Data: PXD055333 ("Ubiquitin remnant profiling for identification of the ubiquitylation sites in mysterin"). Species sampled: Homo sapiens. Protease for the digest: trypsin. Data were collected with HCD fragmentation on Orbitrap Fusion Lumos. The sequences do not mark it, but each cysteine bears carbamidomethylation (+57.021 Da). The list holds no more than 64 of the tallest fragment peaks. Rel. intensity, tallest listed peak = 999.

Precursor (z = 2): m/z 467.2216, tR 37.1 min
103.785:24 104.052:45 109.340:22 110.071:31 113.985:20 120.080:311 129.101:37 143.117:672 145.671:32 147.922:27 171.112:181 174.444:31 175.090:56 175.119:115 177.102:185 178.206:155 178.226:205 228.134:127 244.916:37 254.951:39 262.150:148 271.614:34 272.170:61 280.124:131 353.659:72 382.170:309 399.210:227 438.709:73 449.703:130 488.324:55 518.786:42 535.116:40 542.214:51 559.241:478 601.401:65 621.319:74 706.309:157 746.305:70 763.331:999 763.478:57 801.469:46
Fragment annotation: 175.12 = y1, 262.15 = y2, 399.21 = y3, 559.24 = y4, 280.12 = y4²⁺, 706.31 = y5, 353.66 = y5²⁺, 763.33 = y6, 382.17 = y6²⁺, 438.71 = y7²⁺, 171.11 = b2, 228.13 = b3, 542.21 = y4-NH3, 746.31 = y6-NH3, 143.12 = a2, 110.07 = immonium H, 120.08 = immonium F
Proposed peptide: GLGFCHSR - 0.99
Mods: only the fixed ones; Error: -0.0 ppm; Bonds covered: 7 of 7; Order not shown by the fragments: none